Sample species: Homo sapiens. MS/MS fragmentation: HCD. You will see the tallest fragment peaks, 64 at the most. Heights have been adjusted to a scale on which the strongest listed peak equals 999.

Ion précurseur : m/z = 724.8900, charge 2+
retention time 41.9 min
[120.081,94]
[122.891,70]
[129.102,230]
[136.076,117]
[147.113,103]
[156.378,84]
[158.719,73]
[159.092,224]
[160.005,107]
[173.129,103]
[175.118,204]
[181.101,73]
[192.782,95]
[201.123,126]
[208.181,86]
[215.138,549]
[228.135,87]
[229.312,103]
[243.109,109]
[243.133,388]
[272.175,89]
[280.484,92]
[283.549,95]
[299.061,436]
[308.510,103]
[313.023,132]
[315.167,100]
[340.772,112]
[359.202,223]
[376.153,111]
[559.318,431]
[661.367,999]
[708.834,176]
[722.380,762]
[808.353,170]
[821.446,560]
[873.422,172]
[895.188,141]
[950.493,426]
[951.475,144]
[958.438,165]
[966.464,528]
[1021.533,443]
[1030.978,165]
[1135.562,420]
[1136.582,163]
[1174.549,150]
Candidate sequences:
  LSINAEVYSLPSR: firm, 99%
Calculated monoisotopic mass: 1447.7671 Da; Error: -1.1 ppm; Intensity explained: 37%; Protein's organism: Homo sapiens; Measured neutral mass: 1447.765 Da; Stretches of unproven order: L1-S2, S9-L10, P11-S12
Peak identities: y1 (175.12); y3 (359.20); y5 (559.32); y6 (722.38); y7 (821.45); y8 (950.49); y9 (1021.53); y10 (1135.56); b2 (201.12); a2 (173.13); internal SIN (315.17); imm Y (136.08)